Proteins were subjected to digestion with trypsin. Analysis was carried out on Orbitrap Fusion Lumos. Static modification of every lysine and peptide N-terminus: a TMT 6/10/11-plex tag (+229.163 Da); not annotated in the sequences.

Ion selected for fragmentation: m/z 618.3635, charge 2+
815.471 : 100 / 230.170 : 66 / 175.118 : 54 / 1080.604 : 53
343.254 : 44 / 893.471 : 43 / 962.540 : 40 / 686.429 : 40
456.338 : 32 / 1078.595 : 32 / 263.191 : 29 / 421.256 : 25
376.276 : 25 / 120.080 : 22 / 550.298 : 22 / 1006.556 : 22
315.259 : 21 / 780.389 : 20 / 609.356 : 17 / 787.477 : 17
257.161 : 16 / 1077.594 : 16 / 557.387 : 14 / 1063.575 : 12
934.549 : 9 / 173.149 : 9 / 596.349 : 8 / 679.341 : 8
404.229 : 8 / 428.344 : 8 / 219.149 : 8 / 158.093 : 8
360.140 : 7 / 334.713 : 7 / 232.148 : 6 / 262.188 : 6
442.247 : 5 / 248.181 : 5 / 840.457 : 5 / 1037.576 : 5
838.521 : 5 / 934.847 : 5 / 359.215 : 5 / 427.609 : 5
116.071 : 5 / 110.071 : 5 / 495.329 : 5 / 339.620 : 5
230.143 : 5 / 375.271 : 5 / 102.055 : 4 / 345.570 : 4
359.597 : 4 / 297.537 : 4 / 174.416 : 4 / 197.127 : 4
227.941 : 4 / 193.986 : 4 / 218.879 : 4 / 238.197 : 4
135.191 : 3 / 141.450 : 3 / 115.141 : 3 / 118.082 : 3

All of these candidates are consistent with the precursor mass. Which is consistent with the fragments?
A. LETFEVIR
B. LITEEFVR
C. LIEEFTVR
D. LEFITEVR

B

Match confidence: confident
Ion assignments: {"102.055": "immonium E", "120.080": "immonium F", "158.093": "y1-17", "175.118": "y1", "230.170": "cleaved tag", "257.161": "y2-17", "315.259": "a1", "343.254": "b1", "360.140": "internal-TEE", "404.229": "y3-17", "421.256": "y3", "428.344": "a2", "456.338": "b2", "550.298": "y4", "557.387": "b3", "609.356": "p-18^2", "679.341": "y5", "686.429": "b4", "780.389": "y6", "787.477": "a5", "815.471": "b5", "893.471": "y7", "934.549": "a6", "962.540": "b6"}